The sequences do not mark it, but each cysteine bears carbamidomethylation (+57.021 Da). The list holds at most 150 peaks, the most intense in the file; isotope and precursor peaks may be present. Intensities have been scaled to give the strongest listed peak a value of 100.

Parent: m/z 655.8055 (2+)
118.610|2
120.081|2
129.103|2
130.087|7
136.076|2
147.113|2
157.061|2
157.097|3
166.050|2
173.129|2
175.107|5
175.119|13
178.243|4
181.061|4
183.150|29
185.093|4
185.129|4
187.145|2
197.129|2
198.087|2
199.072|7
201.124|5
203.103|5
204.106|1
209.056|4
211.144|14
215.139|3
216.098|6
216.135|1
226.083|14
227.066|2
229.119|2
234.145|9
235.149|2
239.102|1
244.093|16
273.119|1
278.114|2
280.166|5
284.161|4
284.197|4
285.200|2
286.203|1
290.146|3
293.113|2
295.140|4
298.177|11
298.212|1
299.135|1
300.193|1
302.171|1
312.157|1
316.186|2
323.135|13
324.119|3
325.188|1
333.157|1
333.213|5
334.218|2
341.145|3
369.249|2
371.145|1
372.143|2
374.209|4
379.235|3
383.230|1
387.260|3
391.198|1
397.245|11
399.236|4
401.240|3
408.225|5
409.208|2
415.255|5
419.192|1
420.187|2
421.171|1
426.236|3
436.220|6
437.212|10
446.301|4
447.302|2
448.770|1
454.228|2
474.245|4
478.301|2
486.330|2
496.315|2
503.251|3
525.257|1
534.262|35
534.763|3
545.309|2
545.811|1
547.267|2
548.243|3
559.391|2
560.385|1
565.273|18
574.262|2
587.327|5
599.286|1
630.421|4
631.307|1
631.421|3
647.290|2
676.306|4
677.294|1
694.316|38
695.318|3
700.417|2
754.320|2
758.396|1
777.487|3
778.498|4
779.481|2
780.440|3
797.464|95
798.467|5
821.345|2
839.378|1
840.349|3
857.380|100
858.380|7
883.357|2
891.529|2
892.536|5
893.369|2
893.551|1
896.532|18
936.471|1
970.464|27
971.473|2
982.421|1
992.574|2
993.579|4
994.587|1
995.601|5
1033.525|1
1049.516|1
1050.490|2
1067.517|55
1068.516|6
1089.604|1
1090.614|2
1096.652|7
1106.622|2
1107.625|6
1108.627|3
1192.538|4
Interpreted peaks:
175.119,y1
290.146,y2
437.212,y3
565.273,y4
694.316,y5
857.380,y6
970.464,y7
1067.517,y8
534.262,y8++
244.093,b2
341.145,b3
454.228,b4
273.119,y2-NH3
420.187,y3-NH3
547.267,y4-H2O
548.243,y4-NH3
676.306,y5-H2O
677.294,y5-NH3
840.349,y6-NH3
1050.490,y8-NH3
525.257,y8-H2O++
226.083,b2-H2O
227.066,b2-NH3
323.135,b3-H2O
324.119,b3-NH3
436.220,b4-H2O
599.286,b5-H2O
216.098,a2
426.236,a4
647.290,prec-NH3++
183.150,int. PL-CO
211.144,int. PL
293.113,int. YE
325.188,int. NPL
374.209,int. PLY
421.171,int. YEQ
503.251,int. PLYE
631.307,int. PLYEQ
120.081,imm(F)
136.076,imm(Y)
534.763,y8++ iso1
695.318,y5 iso1
858.380,y6 iso1
971.473,y7 iso1
1068.516,y8 iso1
First choice: ENPLYEQFDR
Match probability: 99%
Next best: none in contention
Mods: none | Calculated monoisotopic mass: 1309.5939 Da | Matched intensity: 53% | Bond coverage: 8 of 9 | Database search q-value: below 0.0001 | Observed mass: 1309.596 Da | Order not fixed by the main ion series: E1-N2
Apparently also in the isolation window: TTNTNFALLVSK/2 at m/z 654.86, with y1 147.113, b2 203.103, y2 234.145, y3 333.213, y4 446.301, y6 630.421, y7 777.487, y8 891.529, y9 992.574, y10 1106.622

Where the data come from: Taxon: Moorella thermoacetica ATCC 39073. The sample: strain: ATCC 39073. Cleaved with trypsin. For these measurements the instrument was Orbitrap Fusion Lumos and fragmentation was done by HCD.